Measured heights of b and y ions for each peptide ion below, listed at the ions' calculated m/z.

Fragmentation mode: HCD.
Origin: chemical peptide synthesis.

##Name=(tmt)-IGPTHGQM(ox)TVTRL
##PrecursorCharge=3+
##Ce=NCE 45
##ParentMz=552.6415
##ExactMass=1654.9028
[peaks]
(288.203,88) (y2)
(343.254,558) (b1)
(368.221,294) (b5^2)
(389.251,147) (y3)
(396.732,294) (b6^2)
(400.276,999) (b2)
(460.761,118) (b7^2)
(488.319,323) (y4)
(497.328,118) (b3)
(589.367,206) (y5)
(598.376,852) (b4)
(735.435,29) (b5)
//

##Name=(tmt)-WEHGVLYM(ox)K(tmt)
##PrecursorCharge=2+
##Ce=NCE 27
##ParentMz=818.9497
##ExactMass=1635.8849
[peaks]
(376.276,629) (y1)
(416.250,649) (b1)
(523.311,160) (y2)
(545.292,999) (b2)
(546.807,150) (y7^2)
(682.351,649) (b3)
(686.374,440) (y3)
(739.372,430) (b4)
(799.459,330) (y4)
(838.441,330) (b5)
(898.527,120) (y5)
(951.525,420) (b6)
(955.548,410) (y6)
(1092.607,330) (y7)
(1221.650,310) (y8)
//

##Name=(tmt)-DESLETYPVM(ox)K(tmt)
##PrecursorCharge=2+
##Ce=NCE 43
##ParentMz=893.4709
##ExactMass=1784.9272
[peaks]
(345.197,999) (b1)
(376.276,509) (y1)
(474.240,609) (b2)
(523.311,40) (y2)
(561.272,829) (b3)
(674.356,370) (b4)
(719.432,80) (y4)
(803.398,639) (b5)
(904.446,430) (b6)
(1067.509,110) (b7)
//

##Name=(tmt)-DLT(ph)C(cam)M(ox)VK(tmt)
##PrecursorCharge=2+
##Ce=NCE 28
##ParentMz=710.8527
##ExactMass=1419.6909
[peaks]
(345.197,799) (b1)
(376.276,999) (y1)
(458.281,519) (b2)
(475.344,370) (y2)
(622.380,170) (y3)
(782.410,779) (y4)
(799.326,40) (b4)
(946.361,60) (b5)
(963.424,30) (y5)
(1045.430,110) (b6)
(1076.508,60) (y6)
//

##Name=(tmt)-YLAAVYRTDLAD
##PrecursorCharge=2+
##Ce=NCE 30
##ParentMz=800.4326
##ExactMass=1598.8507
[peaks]
(205.082,20) (y2)
(393.234,310) (b1)
(506.318,190) (b2)
(533.816,120) (b7^2)
(577.355,140) (b3)
(584.340,40) (b8^2)
(641.853,999) (b9^2)
(648.392,150) (b4)
(690.342,20) (y6)
(698.395,240) (b10^2)
(733.914,569) (b11^2)
(747.460,240) (b5)
(853.405,60) (y7)
(910.524,70) (b6)
(952.473,50) (y8)
(1023.511,120) (y9)
(1094.548,160) (y10)
(1207.632,190) (y11)
(1282.699,10) (b9)
//

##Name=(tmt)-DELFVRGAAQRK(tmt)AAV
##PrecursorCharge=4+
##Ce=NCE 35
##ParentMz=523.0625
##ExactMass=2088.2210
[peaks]
(118.086,120) (y1)
(189.123,130) (y2)
(345.197,390) (b1)
(387.263,20) (y5^2)
(419.596,50) (y10^3)
(452.619,90) (y11^3)
(474.240,729) (b2)
(491.611,160) (b11^3)
(495.285,280) (b6^2)
(501.642,60) (y12^3)
(539.337,999) (y13^3)
(550.841,889) (y9^2)
(559.314,170) (b8^2)
(582.351,490) (y14^3)
(587.324,649) (b3)
(594.832,200) (b9^2)
(617.418,90) (y4)
(658.862,110) (b10^2)
(734.392,340) (b4)
(833.461,60) (b5)
//

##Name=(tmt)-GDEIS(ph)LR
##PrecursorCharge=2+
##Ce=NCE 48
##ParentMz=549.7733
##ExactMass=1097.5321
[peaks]
(175.119,999) (y1)
(287.192,80) (b1)
(288.203,170) (y2)
(402.219,729) (b2)
(531.261,629) (b3)
(644.345,90) (b4)
//

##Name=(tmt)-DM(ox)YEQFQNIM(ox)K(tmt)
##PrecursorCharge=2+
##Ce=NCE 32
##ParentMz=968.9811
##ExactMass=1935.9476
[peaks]
(345.197,999) (b1)
(376.276,989) (y1)
(492.233,240) (b2)
(523.311,450) (y2)
(636.395,180) (y3)
(655.296,160) (b3)
(750.438,250) (y4)
(784.339,370) (b4)
(878.497,200) (y5)
(912.397,340) (b5)
(1025.565,200) (y6)
(1059.465,240) (b6)
(1153.624,170) (y7)
(1187.524,190) (b7)
(1282.666,110) (y8)
(1301.567,240) (b8)
(1414.651,180) (b9)
(1445.730,70) (y9)
(1561.686,30) (b10)
//

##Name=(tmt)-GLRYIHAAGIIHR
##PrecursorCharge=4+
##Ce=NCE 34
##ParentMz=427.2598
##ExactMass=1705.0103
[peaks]
(156.593,70) (y2^2)
(175.119,759) (y1)
(213.135,50) (y3^2)
(278.692,270) (b3^2)
(287.192,70) (b1)
(298.187,20) (y5^2)
(312.178,380) (y2)
(323.866,230) (b6^3)
(347.545,30) (b7^3)
(360.224,240) (b4^2)
(371.224,20) (b8^3)
(400.276,130) (b2)
(416.766,549) (b5^2)
(425.262,450) (y3)
(485.295,999) (b6^2)
(494.296,30) (y9^2)
(511.307,20) (b12^3)
(520.814,300) (b7^2)
(538.346,90) (y4)
(556.332,280) (b8^2)
(584.843,420) (b9^2)
(595.367,350) (y5)
(641.385,50) (b10^2)
(666.405,200) (y6)
(719.440,50) (b4)
(737.442,40) (y7)
(832.524,70) (b5)
//

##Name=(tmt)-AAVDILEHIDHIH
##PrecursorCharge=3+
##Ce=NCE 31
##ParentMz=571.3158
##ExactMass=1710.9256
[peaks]
(156.077,999) (y1)
(269.161,110) (y2)
(301.207,20) (b1)
(372.244,30) (b2)
(386.198,190) (y6^2)
(406.220,80) (y3)
(450.720,40) (y7^2)
(471.313,40) (b3)
(507.262,50) (y8^2)
(521.247,100) (y4)
(539.808,260) (b8^2)
(563.804,80) (y9^2)
(586.340,480) (b4)
(596.350,100) (b9^2)
(634.331,110) (y5)
(653.864,350) (b10^2)
(699.424,320) (b5)
(722.393,410) (b11^2)
(771.390,100) (y6)
(778.935,150) (b12^2)
(812.508,100) (b6)
(900.432,70) (y7)
(941.551,170) (b7)
(1013.516,20) (y8)
(1078.609,20) (b8)
(1306.720,20) (b10)
//

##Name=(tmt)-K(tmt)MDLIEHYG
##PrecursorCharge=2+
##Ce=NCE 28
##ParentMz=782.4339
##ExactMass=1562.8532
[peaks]
(239.103,30) (y2)
(376.162,240) (y3)
(473.793,60) (b4^2)
(505.204,70) (y4)
(530.335,110) (b5^2)
(587.428,40) (b1)
(594.857,609) (b6^2)
(618.288,20) (y5)
(663.386,999) (b7^2)
(718.469,10) (b2)
(744.918,340) (b8^2)
(833.496,170) (b3)
(946.580,70) (b4)
(1059.664,100) (b5)
(1188.706,230) (b6)
//